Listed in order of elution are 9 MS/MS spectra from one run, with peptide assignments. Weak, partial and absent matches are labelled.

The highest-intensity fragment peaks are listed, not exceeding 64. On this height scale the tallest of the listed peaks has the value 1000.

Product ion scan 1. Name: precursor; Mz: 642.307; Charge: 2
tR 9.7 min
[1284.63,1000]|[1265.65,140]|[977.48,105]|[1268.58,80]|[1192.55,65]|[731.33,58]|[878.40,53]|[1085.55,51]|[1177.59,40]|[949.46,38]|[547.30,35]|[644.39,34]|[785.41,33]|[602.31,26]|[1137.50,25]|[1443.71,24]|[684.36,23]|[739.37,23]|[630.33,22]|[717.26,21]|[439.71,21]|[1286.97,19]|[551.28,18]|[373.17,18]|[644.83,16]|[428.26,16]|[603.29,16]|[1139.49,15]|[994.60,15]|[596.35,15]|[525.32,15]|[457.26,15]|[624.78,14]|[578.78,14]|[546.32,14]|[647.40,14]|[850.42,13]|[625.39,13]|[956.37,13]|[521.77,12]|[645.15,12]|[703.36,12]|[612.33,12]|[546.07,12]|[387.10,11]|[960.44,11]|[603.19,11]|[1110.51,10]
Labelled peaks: 731.33 (b7+); 878.40 (b8+ +F); 439.71 (b8++); 977.48 (b9+ +V); 1137.50 (b10+ +C(cam)); 960.44 (b9-NH3+)
Assignment: RTGESAEFVC(cam)K
ID confidence: tentative
Next best: none in contention

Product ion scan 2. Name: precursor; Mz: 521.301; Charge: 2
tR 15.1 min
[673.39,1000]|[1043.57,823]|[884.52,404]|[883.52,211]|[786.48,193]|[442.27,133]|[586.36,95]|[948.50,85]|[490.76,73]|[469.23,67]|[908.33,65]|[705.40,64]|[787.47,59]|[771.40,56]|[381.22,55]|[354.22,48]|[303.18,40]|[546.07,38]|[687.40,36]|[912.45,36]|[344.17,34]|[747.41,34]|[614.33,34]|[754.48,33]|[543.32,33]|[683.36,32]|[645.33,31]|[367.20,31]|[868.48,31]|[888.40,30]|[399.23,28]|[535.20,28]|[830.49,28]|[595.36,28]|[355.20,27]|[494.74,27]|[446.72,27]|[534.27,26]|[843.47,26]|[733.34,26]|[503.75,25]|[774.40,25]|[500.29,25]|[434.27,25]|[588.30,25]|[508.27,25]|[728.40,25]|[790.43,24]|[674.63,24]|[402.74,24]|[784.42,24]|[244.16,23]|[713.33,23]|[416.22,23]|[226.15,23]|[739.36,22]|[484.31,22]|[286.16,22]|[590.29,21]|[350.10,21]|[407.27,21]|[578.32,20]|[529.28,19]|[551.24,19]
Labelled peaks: 244.16 (y2+ +PK); 586.36 (y5+ +TIQ); 673.39 (y6+ +S); 786.48 (y7+ +I); 883.52 (y8+ +P); 442.27 (y8++); 226.15 (y2-H2O+); 355.20 (y3-NH3+)
Assignment: ASPISTIQPK
ID confidence: confident
Next best: none in contention
Calculated monoisotopic mass: 1040.5866 Da | Explained intensity: 36% | Bonds covered: 5 of 9 | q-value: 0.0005 | From protein: Complement component C8 gamma chain (C8G, P07360) | Order taken from the database: A1-S2, T6-Q8, P9-K10

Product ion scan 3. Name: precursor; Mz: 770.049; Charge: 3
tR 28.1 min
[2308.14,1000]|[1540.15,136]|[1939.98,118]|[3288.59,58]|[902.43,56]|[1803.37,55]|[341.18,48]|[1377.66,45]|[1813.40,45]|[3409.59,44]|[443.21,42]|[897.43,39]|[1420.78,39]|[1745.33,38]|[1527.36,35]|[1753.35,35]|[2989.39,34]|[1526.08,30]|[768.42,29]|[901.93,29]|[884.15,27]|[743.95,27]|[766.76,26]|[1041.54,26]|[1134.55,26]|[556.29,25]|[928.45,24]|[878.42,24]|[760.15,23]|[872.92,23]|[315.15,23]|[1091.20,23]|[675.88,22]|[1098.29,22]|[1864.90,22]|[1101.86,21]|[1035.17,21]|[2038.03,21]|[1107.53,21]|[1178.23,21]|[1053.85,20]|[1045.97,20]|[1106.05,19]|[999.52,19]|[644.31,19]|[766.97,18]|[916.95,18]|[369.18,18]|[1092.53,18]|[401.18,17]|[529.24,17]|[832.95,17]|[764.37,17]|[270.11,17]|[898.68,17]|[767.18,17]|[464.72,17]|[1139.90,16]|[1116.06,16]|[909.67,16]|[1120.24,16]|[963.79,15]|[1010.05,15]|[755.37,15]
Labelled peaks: 1420.78 (y13+); 768.42 (y14++ +D); 1939.98 (y17+ +FQE); 1106.05 (y20++ +DGV); 270.11 (b3+ +PDG); 369.18 (b4+ +V); 644.31 (b6+ +FQ); 341.18 (a4+); 764.37 (precursor-NH3+++); 2308.14 (precursor+)
Assignment: PDGVFQEDAPVIHQEMIGGLR
ID confidence: tentative
Next best: none in contention

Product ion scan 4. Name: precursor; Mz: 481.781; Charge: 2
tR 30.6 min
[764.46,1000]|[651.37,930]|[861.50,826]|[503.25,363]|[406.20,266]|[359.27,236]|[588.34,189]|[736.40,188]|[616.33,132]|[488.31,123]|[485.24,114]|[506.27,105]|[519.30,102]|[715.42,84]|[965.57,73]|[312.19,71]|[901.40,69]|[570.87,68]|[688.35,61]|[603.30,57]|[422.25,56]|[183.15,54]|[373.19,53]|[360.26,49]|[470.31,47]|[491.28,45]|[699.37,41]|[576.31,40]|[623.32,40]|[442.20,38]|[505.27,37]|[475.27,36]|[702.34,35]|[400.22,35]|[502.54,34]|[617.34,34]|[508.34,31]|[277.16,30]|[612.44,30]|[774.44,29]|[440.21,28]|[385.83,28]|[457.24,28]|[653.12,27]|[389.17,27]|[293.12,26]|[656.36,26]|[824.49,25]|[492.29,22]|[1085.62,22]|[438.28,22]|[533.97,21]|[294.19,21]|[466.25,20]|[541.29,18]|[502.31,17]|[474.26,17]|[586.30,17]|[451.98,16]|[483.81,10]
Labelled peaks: 359.27 (y3+ +LVK); 488.31 (y4+ +E); 651.37 (y5+ +Y); 764.46 (y6+ +L); 312.19 (b3+ +TPL); 422.25 (y7-H2O++); 457.24 (b4-H2O+); 699.37 (b6-H2O+); 277.16 (internal-LY); 406.20 (internal-LYE); 503.25 (internal-PLYE); 505.27 (internal-YELV); 616.33 (internal-PLYEL)
Assignment: TPLYELVK
ID confidence: confident
Next best: none in contention
Calculated monoisotopic mass: 961.5484 Da | Explained intensity: 53% | Bonds covered: 4 of 7 | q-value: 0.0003 | From protein: Complement component C7 (C7, P10643) | Order taken from the database: T1-P2, L6-K8

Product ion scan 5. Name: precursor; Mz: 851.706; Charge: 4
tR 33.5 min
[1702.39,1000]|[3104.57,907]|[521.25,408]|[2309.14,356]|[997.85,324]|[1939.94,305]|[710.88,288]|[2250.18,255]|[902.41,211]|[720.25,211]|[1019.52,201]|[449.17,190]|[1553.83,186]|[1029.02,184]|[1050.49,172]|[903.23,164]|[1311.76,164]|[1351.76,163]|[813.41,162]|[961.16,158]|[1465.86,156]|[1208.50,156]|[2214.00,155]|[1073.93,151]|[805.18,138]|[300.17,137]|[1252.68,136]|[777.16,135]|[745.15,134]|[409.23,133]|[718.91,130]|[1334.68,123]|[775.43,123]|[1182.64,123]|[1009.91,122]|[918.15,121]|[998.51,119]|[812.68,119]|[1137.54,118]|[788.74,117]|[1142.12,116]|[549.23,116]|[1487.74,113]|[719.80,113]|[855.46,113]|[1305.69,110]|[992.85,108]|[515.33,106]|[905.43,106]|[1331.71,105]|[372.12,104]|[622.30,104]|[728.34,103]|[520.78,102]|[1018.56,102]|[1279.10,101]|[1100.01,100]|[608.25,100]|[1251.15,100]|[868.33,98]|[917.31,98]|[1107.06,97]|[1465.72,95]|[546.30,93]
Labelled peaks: -
Assignment: no peptide assigned

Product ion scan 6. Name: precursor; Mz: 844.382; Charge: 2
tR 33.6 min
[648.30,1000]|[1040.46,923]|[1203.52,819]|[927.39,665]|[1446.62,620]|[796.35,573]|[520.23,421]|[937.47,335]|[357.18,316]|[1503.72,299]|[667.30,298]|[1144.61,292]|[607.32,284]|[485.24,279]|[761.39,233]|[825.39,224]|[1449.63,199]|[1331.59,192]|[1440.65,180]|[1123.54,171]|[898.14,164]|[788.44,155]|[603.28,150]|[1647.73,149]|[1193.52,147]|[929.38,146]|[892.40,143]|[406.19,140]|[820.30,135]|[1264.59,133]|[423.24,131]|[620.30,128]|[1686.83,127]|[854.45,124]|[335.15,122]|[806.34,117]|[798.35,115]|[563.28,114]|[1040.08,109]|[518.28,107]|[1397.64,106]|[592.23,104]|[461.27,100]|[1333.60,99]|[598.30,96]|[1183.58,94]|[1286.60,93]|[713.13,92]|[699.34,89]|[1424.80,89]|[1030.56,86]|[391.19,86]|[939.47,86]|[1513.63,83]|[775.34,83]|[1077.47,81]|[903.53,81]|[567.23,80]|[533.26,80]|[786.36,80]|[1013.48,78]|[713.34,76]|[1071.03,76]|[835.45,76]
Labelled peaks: 335.15 (y2+ +C(cam)R); 406.19 (y3+ +A); 520.23 (y4+ +N); 667.30 (y5+ +F); 796.35 (y6+ +E); 927.39 (y7+ +M); 1040.46 (y8+ +L); 1203.52 (y9+ +Y); 1331.59 (y10+ +Q); 1446.62 (y11+ +D); 357.18 (b3+ +(cam)-ALD); 485.24 (b4+ +Q); 648.30 (b5+ +Y); 761.39 (b6+ +L); 1513.63 (b12+); 1264.59 (b10-H2O+)
Assignment: (cam)-ALDQYLMEFNAC(cam)R
ID confidence: leaning
Next best: none in contention

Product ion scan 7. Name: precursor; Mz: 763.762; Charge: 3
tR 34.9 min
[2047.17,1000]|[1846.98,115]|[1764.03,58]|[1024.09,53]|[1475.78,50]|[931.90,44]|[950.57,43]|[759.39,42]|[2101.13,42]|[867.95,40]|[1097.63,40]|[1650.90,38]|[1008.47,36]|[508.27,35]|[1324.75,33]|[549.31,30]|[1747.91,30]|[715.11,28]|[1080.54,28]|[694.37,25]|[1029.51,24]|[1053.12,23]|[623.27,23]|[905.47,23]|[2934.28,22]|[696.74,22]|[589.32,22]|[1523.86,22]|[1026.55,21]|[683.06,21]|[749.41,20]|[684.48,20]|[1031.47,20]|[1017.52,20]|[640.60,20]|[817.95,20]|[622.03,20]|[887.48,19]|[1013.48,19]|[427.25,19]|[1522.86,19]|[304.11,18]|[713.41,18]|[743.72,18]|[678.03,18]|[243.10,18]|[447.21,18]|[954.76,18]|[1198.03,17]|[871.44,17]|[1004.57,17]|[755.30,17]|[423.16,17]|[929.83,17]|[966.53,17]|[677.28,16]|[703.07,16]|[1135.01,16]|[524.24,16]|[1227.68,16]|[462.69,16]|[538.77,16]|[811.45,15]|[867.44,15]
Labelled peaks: 887.48 (y7+); 1097.63 (y9+ +PI); 549.31 (y9++); 1324.75 (y11+ +NL); 1522.86 (y13+ +VV); 1764.03 (y15+ +LQ); 2047.17 (y18+ +PSV); 1024.09 (y18++); 243.10 (b2+ +(cam)-GQ); 1523.86 (y13+ M+1)
Assignment: (cam)-GQPSVLQVVNLPIVERPVC(cam)K
ID confidence: doubtful
Next best: none in contention

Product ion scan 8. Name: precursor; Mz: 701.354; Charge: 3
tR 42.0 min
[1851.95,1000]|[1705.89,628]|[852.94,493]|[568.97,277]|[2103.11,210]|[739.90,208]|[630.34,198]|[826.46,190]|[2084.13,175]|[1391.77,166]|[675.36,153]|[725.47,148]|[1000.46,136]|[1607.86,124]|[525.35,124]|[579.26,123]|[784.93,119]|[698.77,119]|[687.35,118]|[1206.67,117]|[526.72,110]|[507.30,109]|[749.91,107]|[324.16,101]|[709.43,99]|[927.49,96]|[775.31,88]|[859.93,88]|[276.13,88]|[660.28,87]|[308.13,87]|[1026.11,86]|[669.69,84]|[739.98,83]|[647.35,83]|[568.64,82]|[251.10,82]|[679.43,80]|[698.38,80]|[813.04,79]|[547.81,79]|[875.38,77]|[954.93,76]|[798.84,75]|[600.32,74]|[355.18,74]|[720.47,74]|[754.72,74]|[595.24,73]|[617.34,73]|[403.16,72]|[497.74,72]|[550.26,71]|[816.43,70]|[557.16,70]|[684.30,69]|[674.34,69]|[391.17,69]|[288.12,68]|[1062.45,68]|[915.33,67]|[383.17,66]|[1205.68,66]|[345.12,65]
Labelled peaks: -
Assignment: no confident match

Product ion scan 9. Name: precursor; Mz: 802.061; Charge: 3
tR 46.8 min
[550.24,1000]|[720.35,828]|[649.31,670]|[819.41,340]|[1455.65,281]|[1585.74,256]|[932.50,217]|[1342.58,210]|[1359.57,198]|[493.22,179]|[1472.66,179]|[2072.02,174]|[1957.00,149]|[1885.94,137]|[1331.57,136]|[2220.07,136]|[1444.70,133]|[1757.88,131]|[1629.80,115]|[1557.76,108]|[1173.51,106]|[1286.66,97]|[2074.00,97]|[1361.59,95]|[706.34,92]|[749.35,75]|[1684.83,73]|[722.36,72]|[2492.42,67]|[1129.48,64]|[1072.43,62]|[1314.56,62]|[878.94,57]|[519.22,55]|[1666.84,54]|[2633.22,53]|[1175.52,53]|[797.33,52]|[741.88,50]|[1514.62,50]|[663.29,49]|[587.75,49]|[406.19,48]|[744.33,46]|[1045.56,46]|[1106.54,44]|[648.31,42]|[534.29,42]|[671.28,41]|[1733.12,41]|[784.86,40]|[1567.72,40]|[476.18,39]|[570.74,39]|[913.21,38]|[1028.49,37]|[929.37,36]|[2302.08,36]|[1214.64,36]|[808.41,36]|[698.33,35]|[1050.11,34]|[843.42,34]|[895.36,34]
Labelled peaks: -
Assignment: no peptide assigned

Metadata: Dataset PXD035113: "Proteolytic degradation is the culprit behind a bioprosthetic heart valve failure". The specimen is from Homo sapiens. The study asks which factors drive structural valve deterioration of bioprosthetic heart valves fixed with ethylene glycol diglycidyl ether (EGDE) instead of glutaraldehyde. Proteomes of EGDE-treated bioprosthetic valves explanted because of structural valve deterioration were compared with native aortic valves excised for calcific aortic valve disease. Cleavage enzyme: trypsin. Spectra from maXis.